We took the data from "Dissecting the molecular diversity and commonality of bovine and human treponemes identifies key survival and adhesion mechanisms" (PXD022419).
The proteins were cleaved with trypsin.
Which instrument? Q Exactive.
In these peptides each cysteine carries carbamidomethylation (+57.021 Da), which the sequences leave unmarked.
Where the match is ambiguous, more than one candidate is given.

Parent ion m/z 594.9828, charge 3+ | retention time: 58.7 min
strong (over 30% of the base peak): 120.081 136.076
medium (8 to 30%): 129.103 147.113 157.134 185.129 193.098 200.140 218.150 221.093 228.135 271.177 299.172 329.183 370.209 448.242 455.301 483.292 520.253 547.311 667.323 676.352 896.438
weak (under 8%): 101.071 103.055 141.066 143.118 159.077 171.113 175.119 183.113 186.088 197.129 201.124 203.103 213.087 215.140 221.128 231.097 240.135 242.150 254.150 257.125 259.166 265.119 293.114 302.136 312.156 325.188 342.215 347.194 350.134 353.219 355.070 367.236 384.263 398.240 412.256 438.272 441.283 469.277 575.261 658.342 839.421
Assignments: {"147.113": "y1", "218.150": "y2", "347.194": "y3", "448.242": "y4", "547.311": "y5", "676.352": "y6", "839.421": "y7", "896.438": "y8", "185.129": "b2", "242.150": "b3", "299.172": "b4", "412.256": "b5", "483.292": "b6", "129.103": "y1-18", "200.140": "y2-18", "201.124": "y2-17", "329.183": "y3-18", "658.342": "y6-18", "157.134": "a2", "271.177": "a4", "384.263": "a5", "455.301": "a6", "141.066": "internal GT-18", "143.118": "internal GL-28", "159.077": "internal GT", "171.113": "internal GL", "186.088": "internal AGG", "193.098": "internal GY-28", "203.103": "internal TE-28", "213.087": "internal TE-18", "221.093": "internal GY", "228.135": "internal GGL", "231.097": "internal TE", "265.119": "internal YE-28", "293.114": "internal YE", "302.136": "internal TEA", "350.134": "internal GYE", "120.081": "F immonium", "136.076": "Y immonium"}
Rank 1: LAGGLAVGTFGYEVTEAK (confidence 99%)
Precursor error: +3.7 ppm; Intensity explained: 78%; Backbone bonds with an ion: 13 of 17; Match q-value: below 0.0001; Protein: Outer membrane protein beta-barrel domain-containing protein (HMPREF9195_00661, A0AA87TFW9); Measured neutral mass: 1781.927 Da